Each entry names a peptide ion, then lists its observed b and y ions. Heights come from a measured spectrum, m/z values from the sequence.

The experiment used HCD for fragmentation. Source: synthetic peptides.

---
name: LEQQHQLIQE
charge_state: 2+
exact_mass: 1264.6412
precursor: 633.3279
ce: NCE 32
mzs: [148.06, 243.13, 276.12, 371.19, 382.69, 389.20, 439.23, 495.77, 499.25, 559.80, 630.35, 636.31, 764.37, 767.40, 877.45, 990.54, 1023.52, 1118.60, 1152.56]
intensities: [13, 15, 35, 4, 14, 5, 16, 3, 3, 2, 1, 15, 58, 4, 100, 56, 5, 4, 1]
ann: ["y1", "b2", "y2", "b3", "b6 2+", "y3", "b7 2+", "b8 2+", "b4", "b9 2+", "y5", "b5", "b6", "y6", "b7", "b8", "y8", "b9", "y9"]

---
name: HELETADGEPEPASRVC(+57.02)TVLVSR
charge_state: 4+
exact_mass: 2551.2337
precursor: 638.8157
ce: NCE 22
mzs: [341.16, 361.22, 380.19, 398.68, 427.19, 448.92, 474.30, 491.71, 509.24, 524.28, 540.24, 604.76, 610.28, 672.87, 681.32, 737.40, 785.92, 796.35, 850.44, 853.37, 878.95, 936.47, 982.41, 1208.51]
intensities: [2, 1, 1, 4, 7, 7, 1, 7, 4, 100, 1, 1, 5, 49, 10, 5, 94, 11, 1, 14, 1, 1, 36, 2]
ann: ["b6 2+", "y3", "b3", "b7 2+", "b8 2+", "y12 3+", "y4", "b9 2+", "b4", "y14 3+", "b10 2+", "b11 2+", "b5", "y12 2+", "b6", "y13 2+", "y14 2+", "b7", "y15 2+", "b8", "y16 2+", "y17 2+", "b9", "b11"]

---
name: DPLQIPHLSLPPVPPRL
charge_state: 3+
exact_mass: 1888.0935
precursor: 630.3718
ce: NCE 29
mzs: [132.10, 213.09, 241.66, 326.17, 339.72, 385.26, 388.24, 401.22, 454.23, 457.76, 482.31, 501.27, 557.82, 567.31, 581.38, 606.34, 613.37, 654.87, 661.90, 678.43, 704.40, 718.44, 775.48, 782.47, 801.43, 839.01, 887.54, 888.57, 914.51, 975.60, 1001.54, 1088.68, 1114.63, 1322.79]
intensities: [3, 7, 3, 7, 6, 1, 100, 4, 10, 4, 21, 11, 5, 7, 4, 5, 4, 1, 13, 33, 1, 7, 44, 6, 3, 6, 1, 3, 2, 5, 5, 2, 13, 1]
ann: ["y1", "b2", "y4 2+", "b3", "y6 2+", "y3", "y7 2+", "b7 2+", "b4", "b8 2+", "y4", "b9 2+", "b10 2+", "b5", "y5", "b11 2+", "y11 2+", "b12 2+", "y12 2+", "y6", "b13 2+", "y13 2+", "y7", "y14 2+", "b7", "y15 2+", "y16 2+", "y8", "b8", "y9", "b9", "y10", "b10", "y12"]

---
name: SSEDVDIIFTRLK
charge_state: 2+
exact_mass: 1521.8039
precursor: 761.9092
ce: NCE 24
mzs: [147.11, 175.07, 260.20, 304.11, 416.30, 419.14, 503.31, 517.35, 518.21, 552.84, 610.36, 632.31, 633.24, 664.41, 674.88, 718.39, 746.32, 777.50, 859.40, 890.58, 1005.61, 1104.68, 1219.70, 1263.62, 1348.75, 1376.71]
intensities: [12, 6, 12, 3, 13, 57, 3, 26, 33, 34, 23, 7, 53, 87, 40, 20, 35, 99, 12, 65, 100, 23, 14, 12, 3, 10]
ann: ["y1", "b2", "y2", "b3", "y3", "b4", "y8 2+", "y4", "b5", "y9 2+", "y10 2+", "b11 2+", "b6", "y5", "y11 2+", "y12 2+", "b7", "y6", "b8", "y7", "y8", "y9", "y10", "b11", "y11", "b12"]

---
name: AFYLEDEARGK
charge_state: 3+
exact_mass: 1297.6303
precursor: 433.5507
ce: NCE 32
mzs: [147.11, 204.13, 216.14, 219.11, 280.66, 338.17, 360.24, 382.18, 402.70, 431.27, 459.24, 540.77, 560.32, 614.30, 675.34, 804.38, 917.47, 1080.53]
intensities: [5, 3, 3, 19, 2, 5, 3, 3, 12, 20, 27, 20, 28, 2, 54, 100, 29, 2]
ann: ["y1", "y2", "y4 2+", "b2", "y5 2+", "y6 2+", "y3", "b3", "y7 2+", "y4", "y8 2+", "y9 2+", "y5", "y10 2+", "y6", "y7", "y8", "y9"]

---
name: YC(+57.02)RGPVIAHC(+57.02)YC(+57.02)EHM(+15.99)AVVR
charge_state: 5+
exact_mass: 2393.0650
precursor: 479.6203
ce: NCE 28
mzs: [175.12, 240.60, 269.12, 274.19, 296.17, 317.64, 324.10, 352.18, 364.70, 367.18, 373.26, 405.52, 444.29, 447.52, 459.24, 493.21, 509.23, 516.89, 527.77, 537.22, 554.58, 587.61, 590.77, 591.33, 601.92, 607.78, 619.96, 670.78, 733.35, 739.31, 774.83, 833.85, 917.47]
intensities: [27, 18, 27, 16, 21, 15, 12, 28, 11, 15, 31, 8, 69, 16, 8, 68, 32, 34, 20, 46, 100, 50, 42, 17, 15, 11, 11, 72, 19, 32, 18, 9, 13]
ann: ["y1", "b3 2+", "b4 2+", "y2", "y5 2+", "b5 2+", "b2", "b9 3+", "y6 2+", "b6 2+", "y3", "b10 3+", "y4", "y10 3+", "b8 2+", "y11 3+", "y8 2+", "y12 3+", "b9 2+", "b4", "y13 3+", "y14 3+", "y9 2+", "y5", "b14 3+", "b10 2+", "y15 3+", "y10 2+", "b6", "y11 2+", "y12 2+", "b13 2+", "b8"]

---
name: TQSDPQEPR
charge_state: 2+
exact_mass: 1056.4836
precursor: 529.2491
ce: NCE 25
mzs: [230.11, 272.17, 317.15, 432.17, 478.73, 626.33, 741.35, 828.38]
intensities: [70, 23, 6, 16, 4, 55, 8, 100]
ann: ["b2", "y2", "b3", "b4", "y8 2+", "y5", "y6", "y7"]

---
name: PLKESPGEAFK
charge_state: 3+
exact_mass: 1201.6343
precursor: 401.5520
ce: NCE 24
mzs: [147.11, 211.14, 278.16, 294.18, 324.67, 326.69, 365.22, 455.24, 494.26, 496.76, 551.28, 553.30, 555.31, 648.34, 864.41]
intensities: [89, 36, 40, 39, 100, 32, 23, 29, 38, 62, 89, 72, 29, 46, 36]
ann: ["y1", "b2", "b5 2+", "y2", "y6 2+", "b6 2+", "y3", "b9 2+", "y4", "y9 2+", "y5", "y10 2+", "b5", "y6", "y8"]